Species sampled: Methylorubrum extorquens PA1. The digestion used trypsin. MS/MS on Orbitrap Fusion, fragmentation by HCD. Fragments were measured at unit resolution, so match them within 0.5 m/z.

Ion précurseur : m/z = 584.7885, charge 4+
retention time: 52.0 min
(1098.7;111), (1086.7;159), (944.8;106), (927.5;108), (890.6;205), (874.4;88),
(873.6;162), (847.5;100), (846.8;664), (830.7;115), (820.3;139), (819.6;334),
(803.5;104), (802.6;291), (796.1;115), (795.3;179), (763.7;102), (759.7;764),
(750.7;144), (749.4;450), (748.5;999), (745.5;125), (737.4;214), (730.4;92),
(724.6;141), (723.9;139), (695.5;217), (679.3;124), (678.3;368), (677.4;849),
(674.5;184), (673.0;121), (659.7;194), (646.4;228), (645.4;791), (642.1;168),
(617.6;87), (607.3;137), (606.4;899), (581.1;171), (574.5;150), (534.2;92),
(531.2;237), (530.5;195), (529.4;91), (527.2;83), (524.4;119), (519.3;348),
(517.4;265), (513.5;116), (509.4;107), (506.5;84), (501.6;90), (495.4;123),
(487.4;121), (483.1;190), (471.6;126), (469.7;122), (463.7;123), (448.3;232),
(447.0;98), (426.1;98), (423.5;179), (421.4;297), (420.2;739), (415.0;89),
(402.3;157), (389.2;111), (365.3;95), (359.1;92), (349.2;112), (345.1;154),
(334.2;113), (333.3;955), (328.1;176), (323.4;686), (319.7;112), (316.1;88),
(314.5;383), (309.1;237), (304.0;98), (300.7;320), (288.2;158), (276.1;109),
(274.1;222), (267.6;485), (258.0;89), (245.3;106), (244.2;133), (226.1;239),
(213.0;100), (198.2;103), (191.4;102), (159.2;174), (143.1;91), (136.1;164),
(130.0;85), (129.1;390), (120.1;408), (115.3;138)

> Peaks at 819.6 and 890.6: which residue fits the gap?
They sit 71.0 apart, and that matches alanine (A) (residue mass 71.0).

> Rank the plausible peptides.
AGKYPQPDDKAFQAAAASADWK (0.99)

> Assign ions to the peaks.
120.1 -> imm. F, 129.1 -> b2, 136.1 -> imm. Y, 159.2 -> imm. W, 323.4 -> b6²⁺, 333.3 -> y2, 420.2 -> b4, 448.3 -> y3, 517.4 -> b5, 519.3 -> y4, 606.4 -> y5, 607.3 -> y5 M+1, 645.4 -> b6, 646.4 -> b6 M+1, 677.4 -> y6, 678.3 -> y6 M+1, 723.9 -> b13²⁺, 730.4 -> y7-H2O, 748.5 -> y7, 749.4 -> y7 M+1, 759.7 -> b14²⁺, 819.6 -> y8, 830.7 -> b16²⁺, 846.8 -> y16²⁺, 890.6 -> y9